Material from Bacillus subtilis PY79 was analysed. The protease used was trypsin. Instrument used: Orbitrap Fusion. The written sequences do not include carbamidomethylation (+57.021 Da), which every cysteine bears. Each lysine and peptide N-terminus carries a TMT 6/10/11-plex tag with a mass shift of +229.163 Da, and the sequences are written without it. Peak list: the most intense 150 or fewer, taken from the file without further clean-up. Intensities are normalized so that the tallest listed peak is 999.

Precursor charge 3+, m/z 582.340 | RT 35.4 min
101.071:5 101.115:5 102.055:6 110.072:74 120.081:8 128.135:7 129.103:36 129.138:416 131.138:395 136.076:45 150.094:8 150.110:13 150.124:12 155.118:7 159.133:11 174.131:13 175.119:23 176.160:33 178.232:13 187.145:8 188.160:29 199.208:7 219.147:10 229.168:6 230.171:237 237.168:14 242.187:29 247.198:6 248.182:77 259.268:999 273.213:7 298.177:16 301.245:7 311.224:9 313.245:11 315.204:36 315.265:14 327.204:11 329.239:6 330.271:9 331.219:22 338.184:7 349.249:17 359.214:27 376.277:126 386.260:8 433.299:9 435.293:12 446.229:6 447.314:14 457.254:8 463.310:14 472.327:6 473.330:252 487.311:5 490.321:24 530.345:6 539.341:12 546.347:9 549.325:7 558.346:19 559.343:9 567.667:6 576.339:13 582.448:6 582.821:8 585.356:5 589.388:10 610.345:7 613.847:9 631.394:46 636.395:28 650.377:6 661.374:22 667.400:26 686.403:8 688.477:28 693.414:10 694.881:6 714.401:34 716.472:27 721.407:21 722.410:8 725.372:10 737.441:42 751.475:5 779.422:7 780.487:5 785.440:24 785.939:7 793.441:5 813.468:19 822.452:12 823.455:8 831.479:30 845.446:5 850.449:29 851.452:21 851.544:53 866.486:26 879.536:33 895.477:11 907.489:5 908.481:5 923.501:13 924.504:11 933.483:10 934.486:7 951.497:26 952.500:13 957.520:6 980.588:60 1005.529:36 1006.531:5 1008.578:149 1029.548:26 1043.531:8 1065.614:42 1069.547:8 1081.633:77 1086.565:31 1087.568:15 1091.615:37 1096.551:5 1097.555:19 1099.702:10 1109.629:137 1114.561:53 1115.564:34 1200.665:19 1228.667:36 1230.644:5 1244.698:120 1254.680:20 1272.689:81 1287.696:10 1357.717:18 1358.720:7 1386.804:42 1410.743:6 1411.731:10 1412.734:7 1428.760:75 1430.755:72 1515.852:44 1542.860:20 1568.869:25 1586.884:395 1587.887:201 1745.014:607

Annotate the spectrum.
precursor	1745.014
tag reporter	129.138
tag reporter	131.138
y2	473.330
cleaved tag	230.171
b4	1008.578
b5	1109.629
y1	376.277
a6	1244.698
b6	1272.689
a5	1081.633
a4	980.588
a3	851.544
imm Y	136.076
y7	1386.804
y4	737.441
b5-H2O	1091.615
b3	879.536
y3	636.395
a2	688.477
b1	359.214
b2	716.472
y6	1029.548
y5	866.486
a1	331.219
b6-H2O	1254.680
y2++	237.168
precursor-H2O+++	576.339
tag reporter	128.135
imm E	102.055
int(KYE)	650.377

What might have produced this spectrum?
EKYETYPK [99%]

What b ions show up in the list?
b1, b2, b3, b4, b5 and b6.

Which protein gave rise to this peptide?
Phenolic acid decarboxylase PadC (padC, O07006), residues 114 to 121.

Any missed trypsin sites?
1 (after K2).